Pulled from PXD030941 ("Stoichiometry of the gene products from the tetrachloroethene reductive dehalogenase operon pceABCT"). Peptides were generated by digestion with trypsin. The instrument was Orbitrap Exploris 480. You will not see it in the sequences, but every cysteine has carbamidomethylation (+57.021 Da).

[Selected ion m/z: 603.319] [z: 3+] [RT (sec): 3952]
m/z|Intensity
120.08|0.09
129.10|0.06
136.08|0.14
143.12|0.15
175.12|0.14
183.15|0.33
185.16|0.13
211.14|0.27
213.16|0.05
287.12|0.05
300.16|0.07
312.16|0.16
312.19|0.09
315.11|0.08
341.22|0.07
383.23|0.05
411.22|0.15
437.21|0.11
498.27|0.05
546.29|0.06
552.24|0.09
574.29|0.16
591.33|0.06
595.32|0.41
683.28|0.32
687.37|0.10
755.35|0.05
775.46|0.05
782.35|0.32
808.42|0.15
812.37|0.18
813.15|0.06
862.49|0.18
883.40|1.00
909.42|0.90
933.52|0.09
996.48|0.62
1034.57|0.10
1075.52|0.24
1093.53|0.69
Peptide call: IVPVDVYIPGCPPRPE (0.90)
Monoisotopic mass: 1806.9338 Da
Backbone bonds with an ion: 6 of 15
Cleavage: one end was not made by the enzyme
Residues whose order the peaks leave open: I1-V2, P3-I8, P13-E16
Matched peaks: y8 at 909.42, y5 at 595.32, y7 at 812.37, int. PVD at 312.16, int. PVDVY at 574.29, int. VPVD at 411.22, imm Y at 136.08, a2 at 185.16, int. PVDVYI at 687.37, int. PGC at 315.11, y6 at 755.35, b2 at 213.16, y4 at 498.27